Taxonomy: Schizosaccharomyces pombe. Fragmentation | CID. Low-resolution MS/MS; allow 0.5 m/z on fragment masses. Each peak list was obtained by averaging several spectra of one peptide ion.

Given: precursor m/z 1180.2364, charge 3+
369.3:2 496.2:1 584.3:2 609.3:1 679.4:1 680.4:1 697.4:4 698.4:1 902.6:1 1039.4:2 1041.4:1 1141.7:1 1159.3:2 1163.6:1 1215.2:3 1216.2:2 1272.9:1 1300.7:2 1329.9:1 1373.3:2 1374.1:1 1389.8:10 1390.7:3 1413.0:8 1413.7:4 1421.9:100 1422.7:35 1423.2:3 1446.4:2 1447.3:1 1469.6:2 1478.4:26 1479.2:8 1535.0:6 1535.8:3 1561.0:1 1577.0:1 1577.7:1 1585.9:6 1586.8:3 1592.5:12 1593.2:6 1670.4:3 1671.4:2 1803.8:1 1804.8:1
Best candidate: AQGVDIIPSNDFSLYDQIM(+15.99)DHSFSFNVIPPR, near certain
Theoretical neutral mass: 3537.6875 Da; Share of listed intensity explained: 59%; Backbone bonds with an ion: 8 of 30; Source protein: Probable 5-methyltetrahydropteroyltriglutamate--homocysteine methyltransferase (met26, Q9UT19)
Ion assignments:
697.4,b(7)
698.4,b(7) 13C
1215.2,y(20) 2+
1373.3,y(23) 2+
1413.7,b(25)-H2O 2+
1421.9,y(24) 2+
1478.4,y(25) 2+
1535.0,y(26) 2+
1585.9,b(28) 2+
1592.5,y(27) 2+
1670.4,y(29) 2+